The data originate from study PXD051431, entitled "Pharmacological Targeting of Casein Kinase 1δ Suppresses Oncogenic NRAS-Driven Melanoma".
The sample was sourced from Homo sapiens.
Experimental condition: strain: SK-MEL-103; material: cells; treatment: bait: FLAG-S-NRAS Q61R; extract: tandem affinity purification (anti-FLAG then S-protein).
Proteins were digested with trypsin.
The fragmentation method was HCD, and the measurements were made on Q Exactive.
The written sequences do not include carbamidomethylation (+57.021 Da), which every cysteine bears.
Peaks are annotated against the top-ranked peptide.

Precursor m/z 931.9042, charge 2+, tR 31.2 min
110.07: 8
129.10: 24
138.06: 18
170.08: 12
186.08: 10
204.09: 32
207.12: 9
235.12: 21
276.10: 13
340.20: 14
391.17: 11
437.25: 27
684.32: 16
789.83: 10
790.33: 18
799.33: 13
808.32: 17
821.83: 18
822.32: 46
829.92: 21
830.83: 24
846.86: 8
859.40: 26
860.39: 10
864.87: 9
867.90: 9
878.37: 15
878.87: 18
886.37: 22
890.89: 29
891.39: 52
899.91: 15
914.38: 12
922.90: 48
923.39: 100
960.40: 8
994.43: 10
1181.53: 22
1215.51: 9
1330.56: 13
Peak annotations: imm. H 110.07, internal-PH-CO 207.12, internal-PH 235.12, b2 276.10, y3 340.20, y4 437.25, y6 684.32, y7 799.33, b14-H2O^2 821.83, b14-NH3^2 822.32, b14^2 830.83, b15-H2O^2 878.37, b15-NH3^2 878.87, y8 886.37, precursor-H2O^2 922.90, precursor-NH3^2 923.39, b8-NH3 960.40, y11 1215.51, y12 1330.56
First choice: QM(+15.99)EKDETVSDCSPHIA (99%)
Molecular formula: C74H119N21O31S2; Matched intensity: 54%; Backbone bonds with an ion: 9 of 15; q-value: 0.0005; Protein: F-actin-capping protein subunit beta (CAPZB, P47756); Position in protein: 196-211; Taxon: Homo sapiens; Precursor neutral mass: 1861.794 Da; Order not shown by the fragments: Q1-M2, E3-K4, E6-V8, C11-S12, I15-A16